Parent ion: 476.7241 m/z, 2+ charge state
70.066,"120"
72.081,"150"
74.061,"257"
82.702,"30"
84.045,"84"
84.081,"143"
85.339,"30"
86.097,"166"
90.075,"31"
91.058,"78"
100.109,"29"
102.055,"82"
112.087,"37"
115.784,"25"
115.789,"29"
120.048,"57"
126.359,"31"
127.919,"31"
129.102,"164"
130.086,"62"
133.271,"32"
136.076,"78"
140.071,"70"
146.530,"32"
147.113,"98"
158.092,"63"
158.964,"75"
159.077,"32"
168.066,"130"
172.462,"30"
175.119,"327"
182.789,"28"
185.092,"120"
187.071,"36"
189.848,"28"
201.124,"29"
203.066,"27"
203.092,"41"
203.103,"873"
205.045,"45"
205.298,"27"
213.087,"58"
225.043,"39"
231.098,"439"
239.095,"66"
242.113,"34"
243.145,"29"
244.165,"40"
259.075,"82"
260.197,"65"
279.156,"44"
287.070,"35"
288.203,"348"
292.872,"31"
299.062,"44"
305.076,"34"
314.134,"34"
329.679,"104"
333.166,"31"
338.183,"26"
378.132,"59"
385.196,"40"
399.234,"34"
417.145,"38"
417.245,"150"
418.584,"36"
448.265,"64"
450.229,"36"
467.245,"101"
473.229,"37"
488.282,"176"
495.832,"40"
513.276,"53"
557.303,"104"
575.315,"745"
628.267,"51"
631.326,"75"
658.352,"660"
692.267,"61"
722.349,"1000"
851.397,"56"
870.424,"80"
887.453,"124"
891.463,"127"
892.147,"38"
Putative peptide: TEM[+15.9949]SAEIR 99%
Modifications: oxidation on M3
Calculated monoisotopic mass: 951.4331 Da
Intensity explained: 62%
Bonds covered: 7 of 7
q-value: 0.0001
From protein: Archaeal thermosome (ths5, A0A060HJE7)
Precursor neutral mass: 951.434 Da
Explained peaks: a1 = 74.061, imm. E-H2O = 84.045, imm. L/I = 86.097, imm. E = 102.055, imm. R-NH3 = 112.087, y1-NH3 = 158.092, int(SA) = 159.077, y1 = 175.119, a2 = 203.103, b2-H2O = 213.087, b2 = 231.098, y5-H2O++ = 279.156, y2 = 288.203, b3-CH4SO = 314.134, b3 = 378.132, y3-H2O = 399.234, y3 = 417.245, y4 = 488.282, y5-H2O = 557.303, y5 = 575.315, y6-CH4SO = 658.352, y6 = 722.349, y7 = 851.397

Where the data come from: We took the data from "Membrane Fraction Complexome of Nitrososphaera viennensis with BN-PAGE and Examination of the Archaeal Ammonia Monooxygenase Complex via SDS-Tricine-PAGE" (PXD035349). This sample is of Nitrososphaera viennensis EN76 origin. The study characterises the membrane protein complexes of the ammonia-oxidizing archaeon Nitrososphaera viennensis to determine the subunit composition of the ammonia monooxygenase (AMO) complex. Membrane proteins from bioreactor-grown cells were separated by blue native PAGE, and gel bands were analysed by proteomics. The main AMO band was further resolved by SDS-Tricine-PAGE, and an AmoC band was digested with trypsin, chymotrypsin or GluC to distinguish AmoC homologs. Conditions of this sample: strain: EN76; material: membrane fraction; medium: freshwater medium with ammonium chloride and pyruvate; setting: continuous bioreactor culture; extract: n-dodecyl-beta-D-maltoside solubilised membrane proteins, gel bands. Proteins were proteolysed with trypsin. Mass spectrometer used: Q Exactive HF. Where isotope peaks gave a fragment's charge, it was converted to its singly charged m/z.